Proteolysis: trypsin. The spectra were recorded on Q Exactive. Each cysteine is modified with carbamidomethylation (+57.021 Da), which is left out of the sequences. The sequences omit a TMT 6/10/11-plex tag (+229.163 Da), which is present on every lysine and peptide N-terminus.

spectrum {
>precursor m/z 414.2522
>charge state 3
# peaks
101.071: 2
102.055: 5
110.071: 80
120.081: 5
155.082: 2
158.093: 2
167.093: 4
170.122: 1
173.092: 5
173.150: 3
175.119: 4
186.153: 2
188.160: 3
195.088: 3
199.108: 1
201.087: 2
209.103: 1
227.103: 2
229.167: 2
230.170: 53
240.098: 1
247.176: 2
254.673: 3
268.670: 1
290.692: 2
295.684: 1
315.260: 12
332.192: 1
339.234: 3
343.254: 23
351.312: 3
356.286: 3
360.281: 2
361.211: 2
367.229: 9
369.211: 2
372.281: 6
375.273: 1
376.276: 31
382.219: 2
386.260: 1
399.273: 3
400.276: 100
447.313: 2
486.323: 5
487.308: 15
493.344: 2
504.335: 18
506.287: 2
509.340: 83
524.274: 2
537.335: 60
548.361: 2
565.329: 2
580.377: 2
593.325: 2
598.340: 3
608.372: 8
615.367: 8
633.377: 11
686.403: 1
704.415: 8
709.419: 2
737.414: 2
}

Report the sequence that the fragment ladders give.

The precursor at m/z 414.2522 with charge 3+ has a neutral mass of 1239.735 Da.

Starting from water plus a proton (19.018), the y series reads from the C-terminus:
y1 376.276: +357.258 = K(+229.16)
y2 504.335: +128.059 = Q
y3 633.377: +129.042 = E
y4 704.415: +71.038 = A
Final y -> MH+: 536.33 = an unresolved gap

The b-ion series, read from the N-terminus, with a start of 1.007 (one proton):
b1 343.254: +342.247 = L/I with the terminal +229.16
b2 400.276: +57.022 = G
b3 537.335: +137.059 = H
b4 608.372: +71.037 = A
b5 737.414: +129.042 = E
Gap from the last b ion to MH+ - H2O: 485.32 = maybe K(+229.16) + Q; order not shown

Match: LGHAEQK, calculated mass 1239.734 Da. The steps do not tell L from I, so the letters chosen there are not shown by the ladders.

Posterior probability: 99%
Fragment annotation: b2+ (400.28), a3+ (509.34), H immonium (110.07), b3+ (537.34), intact tag (230.17), y1+ (376.28), b1+ (343.25), y2+ (504.34), y2-NH3+ (487.31), a1+ (315.26), y3+ (633.38), y4+ (704.42), y3-H2O+ (615.37), b4+ (608.37), a2+ (372.28), E immonium (102.06), AE-CO internal (173.09), y2-H2O+ (486.32), GH-CO internal (167.09), GH internal (195.09), b5++ (369.21), Q immonium (101.07), b5+ (737.41), AE internal (201.09), a4+ (580.38), a5+ (709.42), HA internal (209.10), b4-H2O++ (295.68), y4-H2O+ (686.40)